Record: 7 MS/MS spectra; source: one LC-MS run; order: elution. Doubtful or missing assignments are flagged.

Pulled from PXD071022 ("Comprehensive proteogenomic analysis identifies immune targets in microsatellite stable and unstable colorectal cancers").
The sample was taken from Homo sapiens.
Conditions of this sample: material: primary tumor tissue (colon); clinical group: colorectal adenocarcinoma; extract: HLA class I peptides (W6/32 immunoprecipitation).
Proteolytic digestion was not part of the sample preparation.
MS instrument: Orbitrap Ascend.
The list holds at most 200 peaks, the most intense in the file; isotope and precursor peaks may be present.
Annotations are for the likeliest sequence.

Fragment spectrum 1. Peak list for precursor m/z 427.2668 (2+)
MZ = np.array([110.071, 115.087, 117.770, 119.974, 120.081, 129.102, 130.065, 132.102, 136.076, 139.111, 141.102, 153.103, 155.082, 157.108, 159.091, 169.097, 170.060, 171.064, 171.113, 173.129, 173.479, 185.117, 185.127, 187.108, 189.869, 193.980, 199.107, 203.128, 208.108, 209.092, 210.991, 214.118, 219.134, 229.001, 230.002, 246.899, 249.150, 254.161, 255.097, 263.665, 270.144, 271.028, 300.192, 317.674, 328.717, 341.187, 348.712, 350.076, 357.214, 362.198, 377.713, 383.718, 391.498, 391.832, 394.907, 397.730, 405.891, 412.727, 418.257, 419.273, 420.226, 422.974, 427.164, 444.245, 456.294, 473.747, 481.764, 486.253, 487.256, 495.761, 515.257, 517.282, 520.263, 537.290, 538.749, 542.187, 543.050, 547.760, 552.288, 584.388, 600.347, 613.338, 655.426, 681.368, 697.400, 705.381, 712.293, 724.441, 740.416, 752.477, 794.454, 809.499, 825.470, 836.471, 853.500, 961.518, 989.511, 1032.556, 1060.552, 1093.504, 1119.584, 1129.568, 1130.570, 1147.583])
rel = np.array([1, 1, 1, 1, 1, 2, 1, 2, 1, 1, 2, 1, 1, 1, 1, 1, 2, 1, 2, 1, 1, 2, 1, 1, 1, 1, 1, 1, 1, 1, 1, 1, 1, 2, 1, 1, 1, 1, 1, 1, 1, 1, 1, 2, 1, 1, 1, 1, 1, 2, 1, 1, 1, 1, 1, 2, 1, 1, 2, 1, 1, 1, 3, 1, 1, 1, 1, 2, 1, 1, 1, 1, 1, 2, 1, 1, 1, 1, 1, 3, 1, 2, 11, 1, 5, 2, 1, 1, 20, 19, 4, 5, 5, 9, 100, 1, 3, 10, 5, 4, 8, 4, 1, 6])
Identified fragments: y1 +L (132.102); y3 +PA (300.192); y4 +R (456.294); y5 +K (584.388); y6 +A (655.426); y7 +P (752.477); b2 +TP (199.107); b3 +A (270.144); y2-H2O (185.127); a2 (171.113); p-H2O++ (418.257)
Likeliest peptide: TPAKRPAL
Chance of being right: 0.85
Bond coverage: 6 of 7
Precursor neutral mass: 852.519 Da

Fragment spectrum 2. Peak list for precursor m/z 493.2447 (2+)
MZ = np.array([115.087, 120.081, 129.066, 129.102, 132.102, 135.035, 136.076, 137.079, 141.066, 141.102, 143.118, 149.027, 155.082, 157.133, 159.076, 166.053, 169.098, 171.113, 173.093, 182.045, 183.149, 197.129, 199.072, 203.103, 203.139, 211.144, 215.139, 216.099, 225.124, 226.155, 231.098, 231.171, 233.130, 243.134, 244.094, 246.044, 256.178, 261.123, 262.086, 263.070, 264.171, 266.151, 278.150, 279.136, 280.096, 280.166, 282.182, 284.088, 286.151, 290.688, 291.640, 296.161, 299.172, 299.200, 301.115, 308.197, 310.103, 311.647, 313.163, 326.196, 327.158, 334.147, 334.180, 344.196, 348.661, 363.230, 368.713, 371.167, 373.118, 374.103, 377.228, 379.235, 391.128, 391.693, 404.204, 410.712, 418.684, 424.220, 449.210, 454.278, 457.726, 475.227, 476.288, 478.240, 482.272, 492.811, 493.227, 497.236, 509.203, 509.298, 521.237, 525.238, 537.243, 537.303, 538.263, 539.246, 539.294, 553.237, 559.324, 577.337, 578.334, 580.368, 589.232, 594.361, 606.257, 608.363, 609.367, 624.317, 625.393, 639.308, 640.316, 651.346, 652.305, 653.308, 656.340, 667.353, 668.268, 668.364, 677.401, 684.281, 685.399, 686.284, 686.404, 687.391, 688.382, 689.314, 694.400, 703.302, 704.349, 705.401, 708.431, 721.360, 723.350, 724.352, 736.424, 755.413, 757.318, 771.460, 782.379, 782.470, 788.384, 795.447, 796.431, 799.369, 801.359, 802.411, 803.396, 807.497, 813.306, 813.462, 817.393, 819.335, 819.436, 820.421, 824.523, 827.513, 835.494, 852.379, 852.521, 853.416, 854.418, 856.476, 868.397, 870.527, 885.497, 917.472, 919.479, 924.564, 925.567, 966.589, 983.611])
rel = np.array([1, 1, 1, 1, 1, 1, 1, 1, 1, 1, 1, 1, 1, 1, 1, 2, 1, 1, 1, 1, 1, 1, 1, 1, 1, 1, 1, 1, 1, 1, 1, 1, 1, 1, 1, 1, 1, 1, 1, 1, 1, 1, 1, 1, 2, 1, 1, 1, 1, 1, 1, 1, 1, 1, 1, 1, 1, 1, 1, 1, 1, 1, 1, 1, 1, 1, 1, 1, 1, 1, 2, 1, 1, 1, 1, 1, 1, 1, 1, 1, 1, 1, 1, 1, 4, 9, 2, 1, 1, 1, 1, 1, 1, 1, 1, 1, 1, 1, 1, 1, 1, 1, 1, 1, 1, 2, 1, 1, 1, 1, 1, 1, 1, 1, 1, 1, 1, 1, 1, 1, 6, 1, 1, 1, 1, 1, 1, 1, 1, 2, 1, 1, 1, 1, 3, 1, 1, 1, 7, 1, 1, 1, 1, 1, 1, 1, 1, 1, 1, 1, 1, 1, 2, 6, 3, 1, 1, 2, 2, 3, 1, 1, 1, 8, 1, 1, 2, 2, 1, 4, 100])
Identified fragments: nothing assigned
Likeliest peptide: no reliable match
Precursor neutral mass: 984.475 Da
Part of the spectrum fits: LPAPPTQNM[Oxidation], 2+, precursor 492.75. Ions: y1 (166.053); b2 (211.144); y2 (280.096); b3 (282.182); b4 (379.235); b5 (476.288); y4 (509.203); b6 (577.337); y5 (606.257); b8 (819.436)

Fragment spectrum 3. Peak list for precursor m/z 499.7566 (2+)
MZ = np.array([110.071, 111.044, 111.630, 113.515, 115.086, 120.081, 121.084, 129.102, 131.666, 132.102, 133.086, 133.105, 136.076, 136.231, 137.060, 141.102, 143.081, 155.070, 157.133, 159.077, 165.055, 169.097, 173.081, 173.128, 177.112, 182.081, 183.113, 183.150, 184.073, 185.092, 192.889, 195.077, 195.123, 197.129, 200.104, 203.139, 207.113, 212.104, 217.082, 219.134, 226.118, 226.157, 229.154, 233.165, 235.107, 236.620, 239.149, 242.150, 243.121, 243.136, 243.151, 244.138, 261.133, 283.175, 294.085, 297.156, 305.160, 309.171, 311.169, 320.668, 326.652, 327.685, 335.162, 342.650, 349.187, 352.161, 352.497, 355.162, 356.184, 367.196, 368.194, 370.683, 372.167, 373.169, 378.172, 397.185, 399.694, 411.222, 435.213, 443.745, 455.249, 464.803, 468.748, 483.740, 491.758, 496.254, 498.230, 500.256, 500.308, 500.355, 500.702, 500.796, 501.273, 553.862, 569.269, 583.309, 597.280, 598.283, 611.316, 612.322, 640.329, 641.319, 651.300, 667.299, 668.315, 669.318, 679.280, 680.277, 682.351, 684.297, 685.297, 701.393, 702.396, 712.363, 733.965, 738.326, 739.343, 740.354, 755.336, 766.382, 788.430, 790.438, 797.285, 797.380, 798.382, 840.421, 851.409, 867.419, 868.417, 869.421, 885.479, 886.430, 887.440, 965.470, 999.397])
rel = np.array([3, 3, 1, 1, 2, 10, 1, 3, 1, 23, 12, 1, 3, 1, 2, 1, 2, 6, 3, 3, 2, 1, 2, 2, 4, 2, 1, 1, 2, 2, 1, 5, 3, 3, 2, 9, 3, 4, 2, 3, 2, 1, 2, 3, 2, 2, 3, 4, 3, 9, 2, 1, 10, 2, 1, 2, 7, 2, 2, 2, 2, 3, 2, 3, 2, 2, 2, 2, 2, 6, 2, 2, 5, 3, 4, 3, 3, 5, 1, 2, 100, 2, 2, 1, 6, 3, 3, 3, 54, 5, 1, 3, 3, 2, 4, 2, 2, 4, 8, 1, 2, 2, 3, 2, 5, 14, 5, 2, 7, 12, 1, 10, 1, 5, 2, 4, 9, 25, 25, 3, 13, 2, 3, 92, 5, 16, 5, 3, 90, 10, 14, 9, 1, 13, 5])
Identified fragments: y1 +L (132.102); b2 +FS (235.107); b3 +H (372.167); b5 +PQ (597.280); b6 +A (668.315); b8 +AQ (867.419); y2-H2O (242.150); y2-NH3 (243.136); a2 (207.113); immonium H (110.071); immonium F (120.081); immonium F isotope (121.084); y1 isotope (133.105); y2-NH3 isotope (244.138)
Likeliest peptide: FSHPQAAQL
Chance of being right: 0.90
Bond coverage: 5 of 8
Precursor neutral mass: 997.499 Da

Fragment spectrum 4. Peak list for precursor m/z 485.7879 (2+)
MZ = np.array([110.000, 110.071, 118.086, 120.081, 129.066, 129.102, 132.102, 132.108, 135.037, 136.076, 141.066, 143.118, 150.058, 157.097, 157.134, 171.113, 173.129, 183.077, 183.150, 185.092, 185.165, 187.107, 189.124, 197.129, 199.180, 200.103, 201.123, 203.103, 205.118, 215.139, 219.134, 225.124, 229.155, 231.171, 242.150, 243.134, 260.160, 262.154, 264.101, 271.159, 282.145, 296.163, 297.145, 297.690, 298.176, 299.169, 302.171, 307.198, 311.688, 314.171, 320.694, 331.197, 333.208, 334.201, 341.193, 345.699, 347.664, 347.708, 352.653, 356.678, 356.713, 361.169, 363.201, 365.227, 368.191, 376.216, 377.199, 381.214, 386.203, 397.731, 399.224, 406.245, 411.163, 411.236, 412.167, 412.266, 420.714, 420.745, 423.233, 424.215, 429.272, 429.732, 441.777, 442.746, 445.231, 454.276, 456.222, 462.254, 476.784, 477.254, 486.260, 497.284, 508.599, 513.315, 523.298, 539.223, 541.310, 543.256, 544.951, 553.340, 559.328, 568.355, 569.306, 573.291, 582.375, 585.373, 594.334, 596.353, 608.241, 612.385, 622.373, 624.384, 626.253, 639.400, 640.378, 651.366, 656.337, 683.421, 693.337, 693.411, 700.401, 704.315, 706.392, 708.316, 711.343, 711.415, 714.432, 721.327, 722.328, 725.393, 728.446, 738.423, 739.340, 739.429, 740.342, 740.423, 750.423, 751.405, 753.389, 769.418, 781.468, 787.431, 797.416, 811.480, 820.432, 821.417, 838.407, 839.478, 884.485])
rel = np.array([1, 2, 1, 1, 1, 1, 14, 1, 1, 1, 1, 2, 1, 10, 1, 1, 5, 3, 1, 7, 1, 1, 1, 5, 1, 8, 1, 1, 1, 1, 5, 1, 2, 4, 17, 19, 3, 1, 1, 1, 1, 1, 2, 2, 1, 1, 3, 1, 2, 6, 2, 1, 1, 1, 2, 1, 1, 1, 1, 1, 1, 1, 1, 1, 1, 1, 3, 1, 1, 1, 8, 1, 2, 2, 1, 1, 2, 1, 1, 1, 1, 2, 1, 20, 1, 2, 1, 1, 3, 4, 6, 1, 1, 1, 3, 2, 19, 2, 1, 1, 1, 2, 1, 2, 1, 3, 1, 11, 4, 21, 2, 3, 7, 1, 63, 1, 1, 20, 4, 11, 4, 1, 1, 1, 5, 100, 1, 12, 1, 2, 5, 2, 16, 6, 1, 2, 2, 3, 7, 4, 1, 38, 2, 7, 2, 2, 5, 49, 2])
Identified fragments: y1 +L (132.102); y2 +Q (260.160); y3 +A (331.197); b2 +SP (185.092); b3 +R (341.193); b5 +VT (541.310); b5++ (271.159); b6 +V (640.378); b6++ (320.694); b7 +A (711.415); b8 +Q (839.478); y2-H2O (242.150); y2-NH3 (243.134); y3-NH3 (314.171); b4-NH3 (423.233); b5-H2O (523.298); b5-H2O++ (262.154); b6-H2O (622.373); b6-H2O++ (311.688); b7-H2O (693.411); b8-H2O++ (411.236); a2 (157.097); a5 (513.315); a6 (612.385); a7 (683.421); a8 (811.480); p-H2O++ (476.784); internal-VA-CO (143.118); internal-VA (171.113); internal-VT-CO (173.129); internal-AQ (200.103); internal-VT (201.123); internal-VAQ (299.169); internal-PRVT (454.276); internal-PRVTVA (624.384)
Likeliest peptide: SPRVTVAQL
Chance of being right: 0.95
Bond coverage: 6 of 8
Precursor neutral mass: 969.561 Da

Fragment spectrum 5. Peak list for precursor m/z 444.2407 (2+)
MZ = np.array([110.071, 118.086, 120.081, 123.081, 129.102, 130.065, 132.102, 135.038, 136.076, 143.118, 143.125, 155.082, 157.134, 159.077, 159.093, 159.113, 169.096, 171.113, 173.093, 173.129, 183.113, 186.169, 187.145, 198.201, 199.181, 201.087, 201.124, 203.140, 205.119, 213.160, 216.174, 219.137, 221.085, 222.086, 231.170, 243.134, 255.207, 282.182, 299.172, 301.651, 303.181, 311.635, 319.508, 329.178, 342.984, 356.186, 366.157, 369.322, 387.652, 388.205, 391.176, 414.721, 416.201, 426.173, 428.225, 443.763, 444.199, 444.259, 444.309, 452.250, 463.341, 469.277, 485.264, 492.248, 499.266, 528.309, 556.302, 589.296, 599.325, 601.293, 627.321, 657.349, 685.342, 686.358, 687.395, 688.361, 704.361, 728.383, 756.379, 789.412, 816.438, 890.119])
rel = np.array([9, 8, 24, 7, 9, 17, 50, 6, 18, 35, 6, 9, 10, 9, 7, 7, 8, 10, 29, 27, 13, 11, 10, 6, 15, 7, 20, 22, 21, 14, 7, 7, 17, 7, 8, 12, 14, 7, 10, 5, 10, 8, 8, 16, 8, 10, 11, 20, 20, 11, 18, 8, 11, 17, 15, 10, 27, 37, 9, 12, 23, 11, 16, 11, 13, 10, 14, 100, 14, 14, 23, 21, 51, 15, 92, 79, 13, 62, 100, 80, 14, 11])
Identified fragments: y1 +L (132.102); y2 +A (203.140); y6 (687.395); y7 +E (816.438); b2 +AE (201.087); b4 +AR (428.225); b5 +A (499.266); b6 +W (685.342); b7 +A (756.379); y5-NH3 (599.325); a2 (173.093); a6 (657.349); a7 (728.383); internal-ARAW (485.264); immonium W (159.093)
Likeliest peptide: AEARAWAL
Chance of being right: 0.95
Bond coverage: 6 of 7
Precursor neutral mass: 886.467 Da

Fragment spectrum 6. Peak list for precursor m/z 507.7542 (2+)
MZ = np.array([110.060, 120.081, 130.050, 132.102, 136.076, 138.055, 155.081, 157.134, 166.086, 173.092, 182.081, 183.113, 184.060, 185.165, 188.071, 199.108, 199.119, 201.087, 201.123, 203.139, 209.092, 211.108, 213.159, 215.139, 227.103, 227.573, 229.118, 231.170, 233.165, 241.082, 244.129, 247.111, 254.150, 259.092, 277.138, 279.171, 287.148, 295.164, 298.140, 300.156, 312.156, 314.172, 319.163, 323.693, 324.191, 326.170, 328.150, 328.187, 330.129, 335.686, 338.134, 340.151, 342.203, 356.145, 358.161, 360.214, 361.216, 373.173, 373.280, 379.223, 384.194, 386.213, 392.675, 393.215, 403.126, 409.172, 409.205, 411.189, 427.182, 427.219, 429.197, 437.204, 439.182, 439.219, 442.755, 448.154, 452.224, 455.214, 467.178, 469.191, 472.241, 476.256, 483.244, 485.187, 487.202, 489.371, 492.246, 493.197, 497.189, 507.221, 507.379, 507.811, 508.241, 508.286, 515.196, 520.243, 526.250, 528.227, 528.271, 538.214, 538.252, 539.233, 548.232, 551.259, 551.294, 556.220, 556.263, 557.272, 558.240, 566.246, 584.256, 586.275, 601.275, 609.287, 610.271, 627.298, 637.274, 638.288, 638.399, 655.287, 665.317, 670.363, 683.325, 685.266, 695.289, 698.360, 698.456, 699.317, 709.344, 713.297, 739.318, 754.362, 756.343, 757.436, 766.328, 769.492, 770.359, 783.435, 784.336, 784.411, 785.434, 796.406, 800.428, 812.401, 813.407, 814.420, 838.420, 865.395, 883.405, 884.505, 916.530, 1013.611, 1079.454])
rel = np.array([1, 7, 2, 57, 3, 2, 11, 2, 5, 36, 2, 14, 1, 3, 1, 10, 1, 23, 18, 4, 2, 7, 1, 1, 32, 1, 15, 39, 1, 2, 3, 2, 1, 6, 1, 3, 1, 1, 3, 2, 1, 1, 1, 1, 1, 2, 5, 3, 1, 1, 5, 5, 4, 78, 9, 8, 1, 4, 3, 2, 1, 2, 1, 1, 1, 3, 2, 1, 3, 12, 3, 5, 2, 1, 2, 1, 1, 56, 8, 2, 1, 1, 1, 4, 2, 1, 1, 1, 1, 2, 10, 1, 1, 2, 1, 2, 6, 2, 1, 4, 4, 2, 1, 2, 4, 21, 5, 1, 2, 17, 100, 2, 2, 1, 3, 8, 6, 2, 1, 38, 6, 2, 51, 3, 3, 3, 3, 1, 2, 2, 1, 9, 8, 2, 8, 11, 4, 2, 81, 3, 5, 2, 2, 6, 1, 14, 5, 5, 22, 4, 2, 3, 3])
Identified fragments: y1 +L (132.102); y2 +V (231.170); y3 +E (360.214); y7 (814.420); b2 +AE (201.087); b3 +P (298.140); b4 +E (427.182); b5 +E (556.220); b6 +V (655.287); b7 +E (784.336); b8 +V (883.405); y2-H2O (213.159); y3-H2O (342.203); y7-H2O (796.406); b4-H2O (409.172); b5-H2O (538.214); b7-H2O (766.328); b8-H2O (865.395); a2 (173.092); a5 (528.227); a6 (627.298); a7 (756.343); internal-VEV (328.187); internal-EPE-H2O (338.134); internal-EEV-H2O (340.151); internal-EPE (356.145); internal-EEV (358.161); internal-PEEV (455.214); internal-EPEE (485.187); internal-EEVE (487.202); internal-PEEVE (584.256); internal-PEEVEV (683.325); y3 isotope (361.216)
Likeliest peptide: AEPEEVEVL
Chance of being right: 0.70
Close rivals: EAPEEVEVL [0.20]
The evidence is split between these peptides.
Precursor neutral mass: 1013.494 Da
Probable co-eluting peptide: VM[Oxidation]APRTVLL, 2+, precursor 508.30. Ions: b2 (247.111); y6 (698.456); y7 (769.492); b8 (884.505); y8 (916.530)

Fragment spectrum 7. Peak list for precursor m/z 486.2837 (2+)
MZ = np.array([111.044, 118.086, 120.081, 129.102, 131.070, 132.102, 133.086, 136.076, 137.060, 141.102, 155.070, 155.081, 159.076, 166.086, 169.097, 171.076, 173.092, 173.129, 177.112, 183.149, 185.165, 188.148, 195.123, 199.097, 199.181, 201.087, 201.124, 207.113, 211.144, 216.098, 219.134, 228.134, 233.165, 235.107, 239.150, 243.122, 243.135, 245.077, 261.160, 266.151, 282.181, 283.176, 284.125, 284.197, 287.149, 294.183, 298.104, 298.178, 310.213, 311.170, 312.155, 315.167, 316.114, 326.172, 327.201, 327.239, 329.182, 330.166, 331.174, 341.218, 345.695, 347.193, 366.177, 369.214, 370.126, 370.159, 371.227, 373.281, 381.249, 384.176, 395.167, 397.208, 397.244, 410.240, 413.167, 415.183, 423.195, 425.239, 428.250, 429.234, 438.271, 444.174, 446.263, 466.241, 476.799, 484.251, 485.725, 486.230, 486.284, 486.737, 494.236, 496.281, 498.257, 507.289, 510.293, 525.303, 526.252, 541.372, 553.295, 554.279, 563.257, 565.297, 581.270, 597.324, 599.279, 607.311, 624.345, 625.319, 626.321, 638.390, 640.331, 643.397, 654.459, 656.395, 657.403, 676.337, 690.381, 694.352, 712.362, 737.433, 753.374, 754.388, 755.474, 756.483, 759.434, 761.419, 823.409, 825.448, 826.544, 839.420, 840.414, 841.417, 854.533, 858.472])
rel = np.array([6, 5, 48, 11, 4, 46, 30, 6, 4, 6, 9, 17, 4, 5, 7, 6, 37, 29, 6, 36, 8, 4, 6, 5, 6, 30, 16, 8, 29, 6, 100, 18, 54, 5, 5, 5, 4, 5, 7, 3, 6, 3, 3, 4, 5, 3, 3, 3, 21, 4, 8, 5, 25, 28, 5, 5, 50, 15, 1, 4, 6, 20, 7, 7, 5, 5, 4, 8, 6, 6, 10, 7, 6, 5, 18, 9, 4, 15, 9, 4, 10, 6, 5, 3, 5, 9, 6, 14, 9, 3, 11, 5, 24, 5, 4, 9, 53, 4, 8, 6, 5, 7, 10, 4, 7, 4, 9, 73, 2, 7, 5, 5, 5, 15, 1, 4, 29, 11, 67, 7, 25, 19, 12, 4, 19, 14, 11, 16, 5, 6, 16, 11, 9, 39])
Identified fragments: y1 +L (132.102); y7 (761.419); y8 +P (858.472); b2 +LP (211.144); b3 +V (310.213); b4 +Q (438.271); b5 +S (525.303); b6 +L (638.390); b5-H2O (507.289); a2 (183.149); p++ (486.284)
Likeliest peptide: LPVQSLVCL
Chance of being right: 0.90
Bond coverage: 7 of 8
Precursor neutral mass: 970.553 Da